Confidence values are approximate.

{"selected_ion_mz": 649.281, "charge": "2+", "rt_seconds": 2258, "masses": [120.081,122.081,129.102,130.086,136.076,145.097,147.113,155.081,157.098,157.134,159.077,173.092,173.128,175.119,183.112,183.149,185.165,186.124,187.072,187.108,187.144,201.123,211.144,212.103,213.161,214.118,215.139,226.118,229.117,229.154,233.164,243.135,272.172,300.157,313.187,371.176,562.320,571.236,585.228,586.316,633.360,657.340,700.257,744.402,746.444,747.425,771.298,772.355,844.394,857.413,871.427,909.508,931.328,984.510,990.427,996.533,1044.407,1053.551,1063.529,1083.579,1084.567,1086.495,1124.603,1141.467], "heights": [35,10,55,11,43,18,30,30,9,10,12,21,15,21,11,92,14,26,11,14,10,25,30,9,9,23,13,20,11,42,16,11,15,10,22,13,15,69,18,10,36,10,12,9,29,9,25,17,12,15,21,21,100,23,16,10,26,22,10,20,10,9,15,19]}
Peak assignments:
147.113	y1+
585.228	y4+
700.257	y5+
771.298	y6+
931.328	y7+
1044.407	y8+
1141.467	y9+
571.236	y9++
157.098	b2+
130.086	y1-NH3+
129.102	a2+
371.176	int(PIC(+57.02))
136.076	Imm-Y
Rank 1: GVPIC(+57.02)ADYC(+57.02)DK
Probability: 99%
Modifications: carbamidomethylation on C5 and carbamidomethylation on C9
Chemical formula: C54H84N14O19S2
Monoisotopic mass: 1296.5479 Da
Matched intensity: 31%
Cleavages seen: 7 of 10
Species: Stylophora pistillata
Measured neutral mass: 1296.547 Da
Further peaks fit a co-eluting peptide: ATAGSYIASQTVK (2+, m/z 648.85): b2+ 173.092, y5+ 562.320, y6+ 633.360, y7+ 746.444, y8+ 909.508, y9+ 996.533, y10+ 1053.551

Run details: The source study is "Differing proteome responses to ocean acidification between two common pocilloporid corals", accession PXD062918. Species: Stylophora pistillata. Experimental condition: material: whole body tissue; treatment: seawater pCO2 ~480 ppm (control); time: 62 days; medium: seawater at 28 C; method: Q Exactive HF, label-free. Enzyme: trypsin. Acquired with HCD fragmentation.